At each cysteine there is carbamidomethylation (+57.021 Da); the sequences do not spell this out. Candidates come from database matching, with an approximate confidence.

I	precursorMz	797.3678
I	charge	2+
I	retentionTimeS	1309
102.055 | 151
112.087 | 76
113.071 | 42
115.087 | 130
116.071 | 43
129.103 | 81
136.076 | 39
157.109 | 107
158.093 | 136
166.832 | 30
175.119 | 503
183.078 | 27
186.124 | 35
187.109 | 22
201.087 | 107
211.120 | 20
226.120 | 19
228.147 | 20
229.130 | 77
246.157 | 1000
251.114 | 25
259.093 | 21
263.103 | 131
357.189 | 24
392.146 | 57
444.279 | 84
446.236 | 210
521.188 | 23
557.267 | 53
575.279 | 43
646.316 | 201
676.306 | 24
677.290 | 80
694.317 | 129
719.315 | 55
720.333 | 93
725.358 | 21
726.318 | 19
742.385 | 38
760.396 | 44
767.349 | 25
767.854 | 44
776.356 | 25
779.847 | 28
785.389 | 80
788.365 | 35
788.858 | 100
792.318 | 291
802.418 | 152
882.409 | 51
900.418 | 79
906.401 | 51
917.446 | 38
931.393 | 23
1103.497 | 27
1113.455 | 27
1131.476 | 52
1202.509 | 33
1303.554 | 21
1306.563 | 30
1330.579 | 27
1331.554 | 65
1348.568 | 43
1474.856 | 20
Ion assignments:
mz,ion
175.12,y1 +R
246.16,y2 +A
446.24,y4 +AE
575.28,y5 +E
646.32,y6 +A
802.42,y7 +R
917.45,y8 +D
392.15,b3 +[Acetyl]-YAD
521.19,b4 +E
677.29,b5 +R
792.32,b6 +D
1348.57,b11
157.11,y1-18
158.09,y1-17
228.15,y2-18
229.13,y2-17
357.19,y3-18
557.27,y5-18
785.39,y7-17
900.42,y8-17
931.39,b7-17
1131.48,b9-17
1202.51,b10-17
1330.58,b11-18
1331.55,b11-17
788.37,precursor-18^2
788.86,precursor-17^2
183.08,int. AE-18
201.09,int. AE
102.06,E immonium
112.09,R-17 immonium
136.08,Y immonium
Ranking:
* [Acetyl]-YADERDRAEAEAR [0.99]
Mods: acetylation on the N-terminus
Chemical formula: C64H100N22O26
Calculated mass: 1592.7179 Da
Error: +2.0 ppm
Share of listed intensity explained: 73%
Bonds covered: 9 of 12

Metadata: The biological source of the sample is Homo sapiens. Experimental condition: clinical group: histologically normal; time: adult; material: B cells; extract: basic reversed-phase peptide fractionation; method: basic reversed-phase fractionation, LTQ Orbitrap Velos; fraction: 01. Enzymatic digestion was performed using trypsin. The spectra were recorded with HCD fragmentation.